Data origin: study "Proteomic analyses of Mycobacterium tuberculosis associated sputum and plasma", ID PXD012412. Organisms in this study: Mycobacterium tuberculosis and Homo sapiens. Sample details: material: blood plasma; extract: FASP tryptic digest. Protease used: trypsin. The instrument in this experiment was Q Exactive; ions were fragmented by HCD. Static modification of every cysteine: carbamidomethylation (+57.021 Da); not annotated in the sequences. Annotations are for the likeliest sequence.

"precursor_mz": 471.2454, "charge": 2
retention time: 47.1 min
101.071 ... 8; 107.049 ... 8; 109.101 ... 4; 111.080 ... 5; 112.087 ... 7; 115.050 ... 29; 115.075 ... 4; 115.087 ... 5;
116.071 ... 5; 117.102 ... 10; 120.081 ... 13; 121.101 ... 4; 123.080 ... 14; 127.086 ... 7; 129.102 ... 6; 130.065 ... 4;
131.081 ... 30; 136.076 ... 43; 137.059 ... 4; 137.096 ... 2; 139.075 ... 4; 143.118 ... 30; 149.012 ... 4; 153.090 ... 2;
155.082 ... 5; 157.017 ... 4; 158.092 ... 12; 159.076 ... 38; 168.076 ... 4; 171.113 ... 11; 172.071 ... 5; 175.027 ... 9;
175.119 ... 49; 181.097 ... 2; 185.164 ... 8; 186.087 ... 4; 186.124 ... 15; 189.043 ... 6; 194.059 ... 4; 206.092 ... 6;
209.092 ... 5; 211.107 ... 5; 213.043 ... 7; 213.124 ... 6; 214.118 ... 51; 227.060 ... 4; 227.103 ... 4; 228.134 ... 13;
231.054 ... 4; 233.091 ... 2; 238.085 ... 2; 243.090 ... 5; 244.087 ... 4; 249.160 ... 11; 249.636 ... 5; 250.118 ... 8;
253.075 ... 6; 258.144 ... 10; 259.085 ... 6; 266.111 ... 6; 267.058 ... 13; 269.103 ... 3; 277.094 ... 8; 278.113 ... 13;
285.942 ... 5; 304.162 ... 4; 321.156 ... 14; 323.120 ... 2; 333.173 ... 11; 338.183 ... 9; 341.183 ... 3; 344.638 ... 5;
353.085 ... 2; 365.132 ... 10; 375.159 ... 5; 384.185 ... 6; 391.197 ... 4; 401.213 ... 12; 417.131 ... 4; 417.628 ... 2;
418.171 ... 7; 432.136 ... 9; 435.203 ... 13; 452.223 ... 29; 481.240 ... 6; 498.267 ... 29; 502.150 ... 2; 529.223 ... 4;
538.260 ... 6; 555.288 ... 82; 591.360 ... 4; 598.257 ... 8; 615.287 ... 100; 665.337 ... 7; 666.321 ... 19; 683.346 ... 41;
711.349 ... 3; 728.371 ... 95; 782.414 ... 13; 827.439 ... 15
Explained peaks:
175.119	y1 +R
338.183	y2 +Y
452.223	y3 +N
615.287	y4 +Y
728.371	y5 +L
827.439	y6 +V
115.050	b1 +(carb)-A
214.118	b2 +V
158.092	y1-NH3
321.156	y2-NH3
598.257	y4-NH3
711.349	y5-NH3
186.124	a2
391.197	int. LYN
112.087	immonium R-NH3
136.076	immonium Y
Plausible peptides:
#1 (carb)-AVLYNYR (fairly confident)
Modified residues: carbamylation on the N-terminus
Calculated mass: 940.4767 Da
Bonds covered: 6 of 6
Organism: Homo sapiens
Measured neutral mass: 940.476 Da
Stretches of unproven order: none
Likely co-fragmented peptide: SAVQGPPER (2+), giving b2 159.076, b3 258.144, y2 304.162, y3 401.213, y4 498.267, y5 555.288, y6 683.346, y7 782.414